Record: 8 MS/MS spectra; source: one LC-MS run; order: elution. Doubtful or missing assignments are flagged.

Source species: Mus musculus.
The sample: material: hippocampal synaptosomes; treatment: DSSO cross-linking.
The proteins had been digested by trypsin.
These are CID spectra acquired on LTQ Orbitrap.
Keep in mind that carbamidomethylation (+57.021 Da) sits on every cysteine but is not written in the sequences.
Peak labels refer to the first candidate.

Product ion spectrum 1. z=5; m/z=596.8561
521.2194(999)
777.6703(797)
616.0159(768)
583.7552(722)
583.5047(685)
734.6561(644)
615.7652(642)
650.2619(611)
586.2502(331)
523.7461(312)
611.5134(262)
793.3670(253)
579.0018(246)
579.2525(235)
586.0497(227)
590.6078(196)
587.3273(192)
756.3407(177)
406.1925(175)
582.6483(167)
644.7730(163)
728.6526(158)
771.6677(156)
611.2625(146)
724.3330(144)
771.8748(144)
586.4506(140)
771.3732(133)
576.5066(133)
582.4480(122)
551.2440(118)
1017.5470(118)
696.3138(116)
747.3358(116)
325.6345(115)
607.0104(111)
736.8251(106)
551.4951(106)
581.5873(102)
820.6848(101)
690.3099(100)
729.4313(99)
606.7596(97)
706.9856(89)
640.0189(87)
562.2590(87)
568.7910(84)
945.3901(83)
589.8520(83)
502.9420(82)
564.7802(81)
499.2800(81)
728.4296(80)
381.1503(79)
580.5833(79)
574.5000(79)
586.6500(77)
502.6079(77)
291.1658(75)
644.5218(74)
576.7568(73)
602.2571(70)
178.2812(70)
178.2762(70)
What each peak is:
m/z 291.1658: y3
m/z 325.6345: y6++
m/z 381.1503: y7-H2O++
m/z 406.1925: y4
m/z 521.2194: y5
m/z 650.2619: y6
m/z 696.3138: b18+++
m/z 734.6561: b19+++
m/z 777.6703: b20+++
m/z 820.6848: b21+++
m/z 945.3901: b25+++
Top hit: EEEDKEDEEKPKIEDVGSDEEDDSGK - strong, 90%
Calculated monoisotopic mass: 2979.2476 Da | Intensity explained: 29% | Bond coverage: 7 of 25 | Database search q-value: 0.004

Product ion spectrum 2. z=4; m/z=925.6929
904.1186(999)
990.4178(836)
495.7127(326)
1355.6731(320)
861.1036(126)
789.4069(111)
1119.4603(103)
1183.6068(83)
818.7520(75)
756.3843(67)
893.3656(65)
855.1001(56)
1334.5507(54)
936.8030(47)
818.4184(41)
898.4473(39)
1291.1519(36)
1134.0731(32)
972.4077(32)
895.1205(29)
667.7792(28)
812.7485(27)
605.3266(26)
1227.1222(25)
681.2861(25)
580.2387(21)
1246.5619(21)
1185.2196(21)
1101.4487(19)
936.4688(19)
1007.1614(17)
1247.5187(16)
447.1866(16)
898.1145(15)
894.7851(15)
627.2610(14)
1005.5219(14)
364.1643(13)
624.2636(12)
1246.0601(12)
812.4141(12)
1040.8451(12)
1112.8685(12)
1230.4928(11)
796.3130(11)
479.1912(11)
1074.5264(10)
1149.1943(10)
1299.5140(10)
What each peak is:
m/z 364.1643: y3
m/z 447.1866: y8++
m/z 479.1912: y4
m/z 495.7127: y9++
m/z 580.2387: y5
m/z 605.3266: b12++
m/z 624.2636: y11++
m/z 627.2610: internal PPDTTD
m/z 667.7792: y12++
m/z 681.2861: y6
m/z 756.3843: b22+++
m/z 789.4069: b23+++
m/z 796.3130: y7
m/z 818.4184: b24+++
m/z 818.7520: b24+++ iso1
m/z 861.1036: b25+++
m/z 893.3656: y8
m/z 904.1186: b26+++
m/z 936.4688: b27+++
m/z 936.8030: b27+++ iso1
m/z 972.4077: y9-H2O
m/z 990.4178: y9
m/z 1005.5219: b20++
m/z 1007.1614: b29+++
m/z 1040.8451: b30+++
m/z 1074.5264: b31+++
m/z 1101.4487: y10-H2O
m/z 1112.8685: b32+++
m/z 1119.4603: y10
m/z 1134.0731: b22++
m/z 1183.6068: b23++
m/z 1185.2196: b34+++
m/z 1227.1222: b24++
m/z 1230.4928: y11-NH3
m/z 1246.0601: y23++
m/z 1246.5619: y23++ iso1
m/z 1247.5187: y11
m/z 1291.1519: b25++
m/z 1334.5507: y12
m/z 1355.6731: b26++
Top hit: KKPGLAPSEETAPQPHAAAQQEVSQEPPDTTDGCK - strong, 90%
Calculated monoisotopic mass: 3698.7482 Da | Intensity explained: 95% | Bond coverage: 14 of 34 | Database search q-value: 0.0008

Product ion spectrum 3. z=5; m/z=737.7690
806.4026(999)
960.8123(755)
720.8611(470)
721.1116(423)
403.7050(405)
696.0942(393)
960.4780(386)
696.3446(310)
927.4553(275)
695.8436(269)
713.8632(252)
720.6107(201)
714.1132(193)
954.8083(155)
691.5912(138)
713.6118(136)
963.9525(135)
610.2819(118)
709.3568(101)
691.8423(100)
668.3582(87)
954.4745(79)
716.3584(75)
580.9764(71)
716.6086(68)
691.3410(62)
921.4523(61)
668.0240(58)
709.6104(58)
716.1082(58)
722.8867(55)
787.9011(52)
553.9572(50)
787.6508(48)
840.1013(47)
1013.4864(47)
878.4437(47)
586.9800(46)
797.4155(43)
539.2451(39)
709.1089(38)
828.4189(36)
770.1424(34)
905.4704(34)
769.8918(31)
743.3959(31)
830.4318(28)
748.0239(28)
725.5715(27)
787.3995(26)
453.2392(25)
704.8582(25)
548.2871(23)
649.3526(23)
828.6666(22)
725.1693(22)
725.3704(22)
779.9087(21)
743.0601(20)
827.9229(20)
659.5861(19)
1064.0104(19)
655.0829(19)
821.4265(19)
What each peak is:
m/z 403.7050: y7++
m/z 453.2392: y8++
m/z 539.2451: y4
m/z 553.9572: b16+++
m/z 586.9800: b17+++
m/z 610.2819: y5
m/z 649.3526: b13++
m/z 668.0240: b19+++
m/z 668.3582: b19+++ iso1
m/z 691.3410: y6-H2O
m/z 709.3568: y6
m/z 722.8867: b14++
m/z 743.0601: b21+++
m/z 743.3959: b21+++ iso1
m/z 779.9087: b15++
m/z 797.4155: b22+++
m/z 806.4026: y7
m/z 821.4265: b16-H2O++
m/z 830.4318: b16++
m/z 840.1013: b23+++
m/z 878.4437: b24+++
m/z 905.4704: y8
m/z 927.4553: b25+++
m/z 960.4780: b26+++
m/z 960.8123: b26+++ iso1
m/z 963.9525: y16++
m/z 1013.4864: y17++
m/z 1064.0104: y18++
Top hit: HAGPPVLPRPSSTFNTVSRPQYQDM(+15.99)VPVAYNDK - strong, 90%
Calculated monoisotopic mass: 3683.8155 Da | Intensity explained: 50% | Bond coverage: 15 of 32 | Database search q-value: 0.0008

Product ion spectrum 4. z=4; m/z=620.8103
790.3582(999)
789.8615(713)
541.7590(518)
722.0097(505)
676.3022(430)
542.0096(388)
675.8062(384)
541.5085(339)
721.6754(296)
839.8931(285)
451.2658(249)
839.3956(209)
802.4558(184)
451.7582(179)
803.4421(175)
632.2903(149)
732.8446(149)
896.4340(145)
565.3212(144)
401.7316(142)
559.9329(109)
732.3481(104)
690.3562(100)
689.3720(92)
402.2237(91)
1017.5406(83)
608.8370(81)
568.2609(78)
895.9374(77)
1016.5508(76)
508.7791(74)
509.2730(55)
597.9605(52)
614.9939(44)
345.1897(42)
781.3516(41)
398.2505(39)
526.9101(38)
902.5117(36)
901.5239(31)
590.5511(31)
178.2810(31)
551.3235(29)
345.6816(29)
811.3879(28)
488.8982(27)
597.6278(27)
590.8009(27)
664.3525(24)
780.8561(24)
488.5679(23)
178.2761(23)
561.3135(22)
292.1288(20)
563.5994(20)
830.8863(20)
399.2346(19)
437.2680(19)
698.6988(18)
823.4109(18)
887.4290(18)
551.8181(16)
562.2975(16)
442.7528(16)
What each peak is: none
Top hit: unidentified

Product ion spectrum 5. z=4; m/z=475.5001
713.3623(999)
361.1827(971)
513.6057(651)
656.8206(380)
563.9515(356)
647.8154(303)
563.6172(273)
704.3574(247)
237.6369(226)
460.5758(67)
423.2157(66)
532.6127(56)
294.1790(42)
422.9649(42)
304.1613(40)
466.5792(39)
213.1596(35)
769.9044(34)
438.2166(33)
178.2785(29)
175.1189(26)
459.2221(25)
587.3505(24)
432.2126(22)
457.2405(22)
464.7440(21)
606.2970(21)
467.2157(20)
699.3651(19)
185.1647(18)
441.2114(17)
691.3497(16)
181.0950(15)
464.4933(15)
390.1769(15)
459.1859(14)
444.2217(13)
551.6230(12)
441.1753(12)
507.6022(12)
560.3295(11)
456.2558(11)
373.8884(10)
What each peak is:
m/z 175.1189: y1
m/z 181.0950: y3++
m/z 237.6369: y4++
m/z 294.1790: y5++
m/z 304.1613: y2
m/z 361.1827: y3
m/z 438.2166: b11+++
m/z 456.2558: y4-H2O
m/z 457.2405: y4-NH3
m/z 467.2157: b8-H2O++
m/z 513.6057: b13+++
m/z 532.6127: b14+++
m/z 587.3505: y5
m/z 606.2970: b10++
m/z 647.8154: b11-H2O++
m/z 656.8206: b11++
m/z 704.3574: b12-H2O++
m/z 713.3623: b12++
m/z 769.9044: b13++
Top hit: VEIM(+15.99)HTHSLFTLLGER - strong, 90%
Calculated monoisotopic mass: 1897.9720 Da | Intensity explained: 78% | Bond coverage: 6 of 15 | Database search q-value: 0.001

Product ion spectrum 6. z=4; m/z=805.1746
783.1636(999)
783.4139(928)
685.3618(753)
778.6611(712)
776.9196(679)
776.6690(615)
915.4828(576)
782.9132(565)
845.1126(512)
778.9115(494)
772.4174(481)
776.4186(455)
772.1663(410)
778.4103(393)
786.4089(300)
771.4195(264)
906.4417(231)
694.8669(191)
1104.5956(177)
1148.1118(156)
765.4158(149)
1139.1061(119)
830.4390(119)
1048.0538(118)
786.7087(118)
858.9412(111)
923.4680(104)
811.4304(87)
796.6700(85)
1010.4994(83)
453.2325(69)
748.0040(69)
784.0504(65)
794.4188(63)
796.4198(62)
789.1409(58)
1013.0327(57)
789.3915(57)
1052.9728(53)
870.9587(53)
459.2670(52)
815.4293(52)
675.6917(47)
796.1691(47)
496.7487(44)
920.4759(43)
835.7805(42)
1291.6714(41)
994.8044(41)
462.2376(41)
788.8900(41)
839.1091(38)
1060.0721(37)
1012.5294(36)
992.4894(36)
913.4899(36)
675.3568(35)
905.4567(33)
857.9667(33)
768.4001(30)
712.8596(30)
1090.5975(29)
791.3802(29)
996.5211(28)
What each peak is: none
Top hit: unidentified

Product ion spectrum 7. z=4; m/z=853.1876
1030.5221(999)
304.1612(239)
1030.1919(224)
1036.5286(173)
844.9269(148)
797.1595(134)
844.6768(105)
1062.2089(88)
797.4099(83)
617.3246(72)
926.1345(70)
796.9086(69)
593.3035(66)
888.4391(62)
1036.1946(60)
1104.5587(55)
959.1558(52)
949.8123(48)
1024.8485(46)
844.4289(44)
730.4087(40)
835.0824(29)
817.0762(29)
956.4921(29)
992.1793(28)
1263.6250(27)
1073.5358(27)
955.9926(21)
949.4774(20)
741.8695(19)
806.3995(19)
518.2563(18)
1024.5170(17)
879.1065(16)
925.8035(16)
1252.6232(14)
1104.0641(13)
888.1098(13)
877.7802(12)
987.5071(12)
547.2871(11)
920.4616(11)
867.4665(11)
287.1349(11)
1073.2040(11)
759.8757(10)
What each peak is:
m/z 287.1349: y2-NH3
m/z 304.1612: y2
m/z 518.2563: y4
m/z 547.2871: b5-NH3
m/z 593.3035: y10++
m/z 617.3246: y5
m/z 730.4087: y6
m/z 741.8695: y13++
m/z 796.9086: y28++++
m/z 797.1595: y28++++ iso1
m/z 797.4099: y28++++ iso2
m/z 835.0824: y22+++
m/z 867.4665: y7
m/z 877.7802: y23+++
m/z 920.4616: y24+++
m/z 949.4774: y25+++
m/z 949.8123: y25+++ iso1
m/z 955.9926: b17-NH3++
m/z 956.4921: b17-NH3++ iso1
m/z 1036.1946: b28+++
m/z 1036.5286: b28+++ iso1
m/z 1062.2089: y28+++
m/z 1104.0641: b20-H2O++
m/z 1104.5587: b20-NH3++
m/z 1263.6250: b23-NH3++
Top hit: QPPQLSQKPSFVTFRGEPAEGFNHLVVDER - strong, 90%
Calculated monoisotopic mass: 3408.7215 Da | Intensity explained: 41% | Bond coverage: 12 of 29 | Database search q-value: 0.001

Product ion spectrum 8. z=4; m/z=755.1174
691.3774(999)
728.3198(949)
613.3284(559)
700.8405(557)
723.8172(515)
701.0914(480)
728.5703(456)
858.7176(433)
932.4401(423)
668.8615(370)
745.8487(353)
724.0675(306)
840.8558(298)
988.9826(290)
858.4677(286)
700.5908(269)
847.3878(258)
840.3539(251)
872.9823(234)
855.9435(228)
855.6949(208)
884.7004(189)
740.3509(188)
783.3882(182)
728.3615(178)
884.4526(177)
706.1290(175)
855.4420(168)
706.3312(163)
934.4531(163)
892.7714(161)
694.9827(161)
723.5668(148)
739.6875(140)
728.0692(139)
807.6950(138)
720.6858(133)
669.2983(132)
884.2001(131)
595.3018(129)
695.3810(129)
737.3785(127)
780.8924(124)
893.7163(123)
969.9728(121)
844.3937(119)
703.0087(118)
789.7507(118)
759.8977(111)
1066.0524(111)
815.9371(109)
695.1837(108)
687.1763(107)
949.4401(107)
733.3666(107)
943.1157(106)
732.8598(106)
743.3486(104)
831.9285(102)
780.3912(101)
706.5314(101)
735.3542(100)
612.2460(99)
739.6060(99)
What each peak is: none
Top hit: unknown